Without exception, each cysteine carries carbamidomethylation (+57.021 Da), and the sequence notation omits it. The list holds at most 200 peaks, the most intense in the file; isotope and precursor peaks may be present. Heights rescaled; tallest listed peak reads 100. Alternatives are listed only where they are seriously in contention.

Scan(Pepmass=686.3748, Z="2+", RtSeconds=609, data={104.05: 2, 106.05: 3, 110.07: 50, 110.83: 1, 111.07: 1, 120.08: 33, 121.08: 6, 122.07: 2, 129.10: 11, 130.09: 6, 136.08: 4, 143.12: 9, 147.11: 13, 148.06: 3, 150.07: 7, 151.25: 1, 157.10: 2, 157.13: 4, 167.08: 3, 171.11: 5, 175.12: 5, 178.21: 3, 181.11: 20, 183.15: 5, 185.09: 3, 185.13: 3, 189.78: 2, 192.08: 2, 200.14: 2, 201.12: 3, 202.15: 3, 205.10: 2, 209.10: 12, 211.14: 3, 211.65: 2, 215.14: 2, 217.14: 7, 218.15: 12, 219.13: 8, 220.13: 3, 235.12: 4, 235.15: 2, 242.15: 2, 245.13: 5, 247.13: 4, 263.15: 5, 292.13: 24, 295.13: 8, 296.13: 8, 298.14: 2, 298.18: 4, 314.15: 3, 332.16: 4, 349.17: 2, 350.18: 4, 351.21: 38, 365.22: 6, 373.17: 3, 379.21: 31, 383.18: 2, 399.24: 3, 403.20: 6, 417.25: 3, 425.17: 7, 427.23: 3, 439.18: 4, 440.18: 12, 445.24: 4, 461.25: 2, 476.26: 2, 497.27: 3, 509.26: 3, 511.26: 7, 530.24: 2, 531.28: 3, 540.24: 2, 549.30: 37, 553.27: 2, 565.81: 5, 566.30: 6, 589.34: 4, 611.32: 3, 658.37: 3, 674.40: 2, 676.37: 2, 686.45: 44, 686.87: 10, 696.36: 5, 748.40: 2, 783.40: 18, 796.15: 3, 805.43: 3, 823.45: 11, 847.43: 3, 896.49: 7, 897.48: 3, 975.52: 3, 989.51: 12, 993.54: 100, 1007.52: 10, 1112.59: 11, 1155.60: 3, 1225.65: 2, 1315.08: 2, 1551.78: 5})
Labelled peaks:
| m/z | ion |
|---|---|
| 147.11 | y1 +K |
| 218.15 | y2 +A |
| 365.22 | y3 +F |
| 549.30 | y5 +PS |
| 696.36 | y6 +F |
| 783.40 | y7 +S |
| 896.49 | y8 +I |
| 993.54 | y9 +P |
| 497.27 | y9++ |
| 565.81 | y10++ +H |
| 171.11 | b2 +GI |
| 242.15 | b3 +A |
| 379.21 | b4 +H |
| 476.26 | b5 +P |
| 589.34 | b6 +I |
| 676.37 | b7 +S |
| 823.45 | b8 +F |
| 1007.52 | b10 +PS |
| 1225.65 | b12 +FA |
| 129.10 | y1-H2O |
| 130.09 | y1-NH3 |
| 200.14 | y2-H2O |
| 201.12 | y2-NH3 |
| 531.28 | y5-H2O |
| 975.52 | y9-H2O |
| 1112.59 | y10-H2O |
| 658.37 | b7-H2O |
| 805.43 | b8-H2O |
| 989.51 | b10-H2O |
| 143.12 | a2 |
| 351.21 | a4 |
| 157.10 | PS-CO internal |
| 157.13 | IA-CO internal |
| 167.08 | PS-H2O internal |
| 181.11 | AH-CO internal |
| 183.15 | PI-CO internal |
| 185.09 | PS internal |
| 185.13 | IA internal |
| 209.10 | AH internal |
| 211.14 | PI internal |
| 235.12 | HP internal |
| 245.13 | FP internal |
| 298.18 | PIS internal |
| 332.16 | SFP internal |
| 403.20 | PSFA internal |
| 445.24 | PISF internal |
| 110.07 | Imm-H |
| 120.08 | Imm-F |
| 111.07 | Imm-H isotope |
| 121.08 | Imm-F isotope |
Best hit: GIAHPISFPSFAK
Assignment confidence: 0.99
Modified residues: none; Chemical formula: C66H98N16O16; Monoisotopic mass: 1370.7347 Da; Mass error: +0.3 ppm; Intensity explained: 68%; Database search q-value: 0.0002; Measured neutral mass: 1370.735 Da

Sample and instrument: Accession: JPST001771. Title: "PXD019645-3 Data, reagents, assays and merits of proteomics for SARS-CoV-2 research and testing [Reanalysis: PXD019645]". Protein cleavage by trypsin. Mass spectrometer: Orbitrap Fusion Lumos.